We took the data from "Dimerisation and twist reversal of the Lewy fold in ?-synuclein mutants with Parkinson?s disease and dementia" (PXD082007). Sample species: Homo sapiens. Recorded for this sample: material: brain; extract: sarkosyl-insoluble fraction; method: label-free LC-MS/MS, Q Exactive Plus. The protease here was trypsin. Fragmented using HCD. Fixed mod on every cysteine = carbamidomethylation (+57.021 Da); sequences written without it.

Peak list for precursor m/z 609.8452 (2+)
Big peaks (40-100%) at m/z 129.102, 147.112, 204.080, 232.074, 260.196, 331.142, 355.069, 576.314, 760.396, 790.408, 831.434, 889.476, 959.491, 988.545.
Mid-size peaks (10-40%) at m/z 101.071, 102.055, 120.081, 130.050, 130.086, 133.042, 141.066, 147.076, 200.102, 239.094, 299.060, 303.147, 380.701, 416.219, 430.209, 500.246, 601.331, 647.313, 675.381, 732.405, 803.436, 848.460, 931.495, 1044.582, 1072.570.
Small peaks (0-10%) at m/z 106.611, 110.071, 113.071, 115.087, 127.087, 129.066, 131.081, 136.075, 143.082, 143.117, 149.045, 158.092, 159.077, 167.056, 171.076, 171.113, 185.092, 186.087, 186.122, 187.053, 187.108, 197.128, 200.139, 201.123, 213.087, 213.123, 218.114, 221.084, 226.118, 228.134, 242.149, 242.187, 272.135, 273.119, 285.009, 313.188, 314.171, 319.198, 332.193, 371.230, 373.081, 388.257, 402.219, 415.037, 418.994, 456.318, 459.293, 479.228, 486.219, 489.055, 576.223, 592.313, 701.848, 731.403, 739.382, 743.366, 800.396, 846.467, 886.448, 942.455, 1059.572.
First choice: RDVEFLAQLK (99%)
Mods: none
Chemical formula: C55H91N15O16
Precursor mass error: -0.8 ppm
Share of listed intensity explained: 42%
Backbone bonds with an ion: 7 of 9
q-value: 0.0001
From protein: Phosphatidylinositol 5-phosphate 4-kinase type-2 beta (PIP4K2B, P78356)
Neutral mass: 1217.676 Da
Order not shown by the fragments: R1-D2, V3-E4
Peak identities:
ion	m/z
y1	147.112
y2	260.196
y3	388.257
y4	459.293
b2	272.135
b4	500.246
b5	647.313
b6	760.396
b6 2+	380.701
b7	831.434
b7 2+	416.219
b8	959.491
b9	1072.570
y1-H2O	129.102
y1-NH3	130.086
y2-H2O	242.187
y3-NH3	371.230
b6-NH3	743.366
b8-NH3	942.455
a6	732.405
a7	803.436
a8	931.495
a9	1044.582
prec-NH3 2+	601.331
int. LAQ	313.188
imm. Q	101.071
imm. E	102.055
imm. F	120.081
Probable second peptide in the scan: CAVVDVPFGGAK, 2+, precursor 610.31. Ions: b2 232.074, b3 331.142, y4 332.193, b4 430.209, y6 576.314, y7 675.381, y8 790.408, y9 889.476, y10 988.545